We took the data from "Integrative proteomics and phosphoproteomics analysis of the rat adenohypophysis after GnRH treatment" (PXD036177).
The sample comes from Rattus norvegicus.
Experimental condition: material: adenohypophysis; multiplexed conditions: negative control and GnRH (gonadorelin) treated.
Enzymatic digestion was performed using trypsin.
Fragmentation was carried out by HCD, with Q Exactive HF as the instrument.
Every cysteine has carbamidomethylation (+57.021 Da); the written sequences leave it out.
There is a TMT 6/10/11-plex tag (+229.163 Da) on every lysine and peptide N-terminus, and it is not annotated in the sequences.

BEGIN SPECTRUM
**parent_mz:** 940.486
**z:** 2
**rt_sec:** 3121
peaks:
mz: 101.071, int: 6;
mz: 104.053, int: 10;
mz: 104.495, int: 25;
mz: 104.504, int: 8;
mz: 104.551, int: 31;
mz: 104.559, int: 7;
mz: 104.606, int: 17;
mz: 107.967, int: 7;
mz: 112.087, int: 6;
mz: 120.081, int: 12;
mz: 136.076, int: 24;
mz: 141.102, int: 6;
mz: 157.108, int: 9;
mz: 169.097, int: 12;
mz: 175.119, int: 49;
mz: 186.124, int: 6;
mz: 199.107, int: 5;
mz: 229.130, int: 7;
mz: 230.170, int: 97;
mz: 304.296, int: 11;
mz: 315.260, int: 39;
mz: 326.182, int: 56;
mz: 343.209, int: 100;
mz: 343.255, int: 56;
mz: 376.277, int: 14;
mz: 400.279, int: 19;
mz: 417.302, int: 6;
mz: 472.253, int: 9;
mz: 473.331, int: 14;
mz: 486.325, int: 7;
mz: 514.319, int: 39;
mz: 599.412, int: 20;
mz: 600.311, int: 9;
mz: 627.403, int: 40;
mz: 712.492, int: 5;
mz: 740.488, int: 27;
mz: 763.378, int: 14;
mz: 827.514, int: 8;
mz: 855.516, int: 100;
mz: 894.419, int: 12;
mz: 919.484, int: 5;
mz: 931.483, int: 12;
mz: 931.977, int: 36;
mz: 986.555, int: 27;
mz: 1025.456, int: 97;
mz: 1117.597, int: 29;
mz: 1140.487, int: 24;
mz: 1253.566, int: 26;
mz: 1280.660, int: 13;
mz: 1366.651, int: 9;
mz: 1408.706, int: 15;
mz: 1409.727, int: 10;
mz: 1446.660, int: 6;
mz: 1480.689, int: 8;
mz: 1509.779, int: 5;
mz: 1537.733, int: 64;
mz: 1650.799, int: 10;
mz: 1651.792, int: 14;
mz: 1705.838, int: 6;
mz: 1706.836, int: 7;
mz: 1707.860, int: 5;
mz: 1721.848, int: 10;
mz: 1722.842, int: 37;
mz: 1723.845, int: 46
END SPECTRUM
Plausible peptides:
1) LGNLLDMMYQEPAR: 0.99
Modified residues: only the fixed ones | Molecular formula: C79[13C]4H135N20[15N]O24S2 | Monoisotopic mass: 1878.9535 Da | Bond coverage: 12 of 13 | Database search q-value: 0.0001
Explained peaks: 175.119 = y1+, 343.209 = y3+, 472.253 = y4+, 600.311 = y5+, 763.378 = y6+, 894.419 = y7+, 1025.456 = y8+, 1140.487 = y9+, 1253.566 = y10+, 1366.651 = y11+, 1480.689 = y12+, 343.255 = b1+, 400.279 = b2+, 514.319 = b3+, 627.403 = b4+, 740.488 = b5+, 855.516 = b6+, 986.555 = b7+, 1117.597 = b8+, 1280.660 = b9+, 1408.706 = b10+, 1705.838 = b13+, 157.108 = y1-H2O+, 229.130 = y2-NH3+, 326.182 = y3-NH3+, 315.260 = a1+, 486.325 = a3+, 599.412 = a4+, 712.492 = a5+, 931.483 = precursor-H2O++, 931.977 = precursor-NH3++, 141.102 = PA-CO internal, 169.097 = PA internal, 101.071 = Imm-Q, 104.053 = Imm-M, 112.087 = Imm-R-NH3, 136.076 = Imm-Y, 230.170 = cleaved tag, 1706.836 = b13+ isotope